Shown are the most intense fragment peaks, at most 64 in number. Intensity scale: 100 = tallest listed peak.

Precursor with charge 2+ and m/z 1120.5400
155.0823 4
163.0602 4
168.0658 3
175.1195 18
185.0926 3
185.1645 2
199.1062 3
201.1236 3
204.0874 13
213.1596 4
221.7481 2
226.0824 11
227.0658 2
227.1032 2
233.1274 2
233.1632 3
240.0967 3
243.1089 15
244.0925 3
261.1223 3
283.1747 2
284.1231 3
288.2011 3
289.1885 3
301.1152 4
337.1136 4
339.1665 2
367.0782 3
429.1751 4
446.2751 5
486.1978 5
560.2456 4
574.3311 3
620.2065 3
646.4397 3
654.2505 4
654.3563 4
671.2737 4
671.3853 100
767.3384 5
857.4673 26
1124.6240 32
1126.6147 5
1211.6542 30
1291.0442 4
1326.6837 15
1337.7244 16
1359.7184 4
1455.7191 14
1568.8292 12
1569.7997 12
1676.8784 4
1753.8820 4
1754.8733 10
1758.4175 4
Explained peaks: 155.08 [int(PG)], 175.12 [y1], 185.09 [int(SP)], 226.08 [b2-NH3], 243.11 [b2], 244.09 [int(QD)], 288.20 [y2], 301.12 [int(QDG)], 429.18 [int(QQDG)], 446.28 [y4], 486.20 [b4], 574.33 [y6], 654.25 [b6-NH3], 654.36 [y7-NH3], 671.27 [b6], 671.39 [y7], 767.34 [b7-NH3], 857.47 [y8], 1124.62 [y11], 1211.65 [y12], 1326.68 [y13], 1455.72 [y14], 1568.83 [y15], 1753.88 [y17], 1754.87 [y17 iso1]
Likeliest peptide: NQQDGQLEDSPGLWPGAGTIR with an M+1 precursor [very likely]
Mods: none | Molecular formula: C95H147N29O34 | Explained intensity: 73% | Bond coverage: 13 of 20 | Taxon: Homo sapiens | Order not shown by the fragments: N1-Q2, Q3-D4, G5-Q6, P11-L13, G16-A17, G18-T19

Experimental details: Sample: Homo sapiens. The sample: material: colon mucosa biopsy (sigmoid); clinical group: ulcerative colitis (non-inflamed tissue); method: nanoLC C18, Q Exactive Plus, positive DDA, label-free. enzyme=trypsin. Fragmentation was carried out by HCD.